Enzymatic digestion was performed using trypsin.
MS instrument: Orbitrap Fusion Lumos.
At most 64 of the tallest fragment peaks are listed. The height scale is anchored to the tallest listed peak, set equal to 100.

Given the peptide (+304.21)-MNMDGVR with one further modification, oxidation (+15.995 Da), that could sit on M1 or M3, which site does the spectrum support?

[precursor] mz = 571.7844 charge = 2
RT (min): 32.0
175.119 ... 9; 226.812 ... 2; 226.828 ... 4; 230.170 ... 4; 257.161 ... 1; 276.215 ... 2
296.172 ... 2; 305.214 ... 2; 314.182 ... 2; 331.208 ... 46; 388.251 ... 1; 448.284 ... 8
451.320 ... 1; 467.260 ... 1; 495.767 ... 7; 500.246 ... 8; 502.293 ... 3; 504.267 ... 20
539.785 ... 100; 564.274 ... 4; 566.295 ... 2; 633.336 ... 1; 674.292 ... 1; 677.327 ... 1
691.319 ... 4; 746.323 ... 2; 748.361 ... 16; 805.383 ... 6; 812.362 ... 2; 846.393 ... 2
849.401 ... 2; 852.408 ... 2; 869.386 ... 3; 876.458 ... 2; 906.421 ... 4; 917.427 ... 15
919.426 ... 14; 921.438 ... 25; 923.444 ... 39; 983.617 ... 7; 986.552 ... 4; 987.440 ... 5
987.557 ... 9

M1 is the site: (+304.21)-M(+15.99)NMDGVR. The site that agrees with b2 at 566.295 and y6 at 691.319 is M1 and not M3.

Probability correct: 0.99
Ion assignments: y1 (175.119); y3 (331.208); y6 (691.319); b2 (566.295); b4 (812.362); b5 (869.386); y2-NH3 (257.161); y3-NH3 (314.182); y6-NH3 (674.292); b2-CH4SO (502.293); b3-CH4SO (633.336); b4-CH4SO (748.361); b5-CH4SO (805.383); parent-CH4SO++ (539.785); tag ion (305.214)